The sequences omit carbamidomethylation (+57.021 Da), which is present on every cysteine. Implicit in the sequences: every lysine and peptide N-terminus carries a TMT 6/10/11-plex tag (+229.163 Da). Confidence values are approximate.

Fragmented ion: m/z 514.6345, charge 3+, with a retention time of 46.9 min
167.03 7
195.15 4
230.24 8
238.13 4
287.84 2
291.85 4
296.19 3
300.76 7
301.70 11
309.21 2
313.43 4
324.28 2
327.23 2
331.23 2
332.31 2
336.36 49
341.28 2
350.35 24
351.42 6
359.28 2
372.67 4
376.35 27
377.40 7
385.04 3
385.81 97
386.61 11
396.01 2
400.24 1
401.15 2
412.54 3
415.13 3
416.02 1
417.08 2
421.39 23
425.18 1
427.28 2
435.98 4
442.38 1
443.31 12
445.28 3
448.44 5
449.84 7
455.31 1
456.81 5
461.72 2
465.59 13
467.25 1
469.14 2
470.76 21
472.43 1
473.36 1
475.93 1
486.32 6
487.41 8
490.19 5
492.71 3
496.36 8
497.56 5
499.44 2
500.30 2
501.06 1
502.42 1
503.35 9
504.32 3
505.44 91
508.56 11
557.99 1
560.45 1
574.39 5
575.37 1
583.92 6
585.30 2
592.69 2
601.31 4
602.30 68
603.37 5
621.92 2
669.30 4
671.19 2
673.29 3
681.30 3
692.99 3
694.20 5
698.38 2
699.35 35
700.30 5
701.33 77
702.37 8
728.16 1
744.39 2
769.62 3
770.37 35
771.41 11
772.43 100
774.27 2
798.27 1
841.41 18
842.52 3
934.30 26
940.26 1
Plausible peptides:
1) ESGVVAVS[Dehydrated]PEK | strong
Modified residues: dehydration on S8 | Precursor mass error: -3.2 ppm | Explained intensity: 66% | Backbone bonds with an ion: 6 of 10 | Source protein: Msx2-interacting protein (SPEN, Q96T58) | Species: Homo sapiens | Precursor neutral mass: 1540.882 Da | Residues the ladder does not order: E1-G3, S8-P9
Labelled peaks: 376.35 (y1) | 505.44 (y2) | 336.36 (y4++) | 770.37 (y5) | 385.81 (y5++) | 841.41 (y6) | 421.39 (y6++) | 503.35 (b3) | 701.33 (b5) | 772.43 (b6) | 487.41 (y2-H2O) | 301.70 (y3++ or b4++) | 470.76 (y7++ or b8++) | 602.30 (y3 or b4) | 508.56 (precursor-H2O+++) | 377.40 (y1 isotope) | 504.32 (b3 isotope) | 702.37 (b5 isotope) | 771.41 (y5 isotope) | 842.52 (y6 isotope)

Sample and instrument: The sample under study is from Homo sapiens. Experimental condition: strain: HEK293T; material: cells; extract: phosphopeptide enrichment (Fe-NTA); fraction: 3. Proteins were subjected to digestion with trypsin. The instrument in this experiment was Orbitrap Fusion Lumos; ions were fragmented by CID. Expect fragment mass errors of up to 0.5 m/z.